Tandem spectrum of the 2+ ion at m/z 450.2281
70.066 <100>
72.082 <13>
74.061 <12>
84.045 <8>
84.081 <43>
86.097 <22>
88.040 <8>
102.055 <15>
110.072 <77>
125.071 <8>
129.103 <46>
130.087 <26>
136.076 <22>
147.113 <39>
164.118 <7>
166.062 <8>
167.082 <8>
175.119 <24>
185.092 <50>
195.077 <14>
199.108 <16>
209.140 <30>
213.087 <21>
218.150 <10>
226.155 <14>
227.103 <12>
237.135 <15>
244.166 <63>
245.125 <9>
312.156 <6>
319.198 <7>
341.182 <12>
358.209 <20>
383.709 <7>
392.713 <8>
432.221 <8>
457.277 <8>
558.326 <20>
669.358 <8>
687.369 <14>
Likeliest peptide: DPETVNPK (prob. 0.99)
Mods: none
Molecular formula: C38H62N10O15
Precursor error: +2.3 ppm
Share of listed intensity explained: 70%
Bond coverage: 7 of 7
Taxon: Staphylococcus aureus
Residues whose order the peaks leave open: none
Ions assigned: 70.066 (imm P); 244.166 (y2); 185.092 (a2); 129.103 (y1-H2O); 84.081 (imm K-NH3); 147.113 (y1); 130.087 (y1-NH3); 213.087 (b2); 558.326 (y5); 358.209 (y3); 199.108 (internal-PE-CO); 102.055 (imm E); 226.155 (y2-H2O); 687.369 (y6); 195.077 (b2-H2O); 72.082 (imm V); 74.061 (imm T); 341.182 (y3-NH3); 227.103 (internal-PE); 669.358 (y6-H2O); 457.277 (y4); 88.040 (a1); 392.713 (y7 2+); 84.045 (imm E-H2O); 383.709 (y7-H2O 2+)

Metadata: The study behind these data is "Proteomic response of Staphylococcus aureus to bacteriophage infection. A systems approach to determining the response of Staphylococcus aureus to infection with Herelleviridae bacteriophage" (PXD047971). The sample was taken from Staphylococcus aureus. The sample: strain: SA191REV (sequence type 239); material: cells; medium: LB. Cleavage enzyme: trypsin. Instrument of acquisition: Q Exactive HF.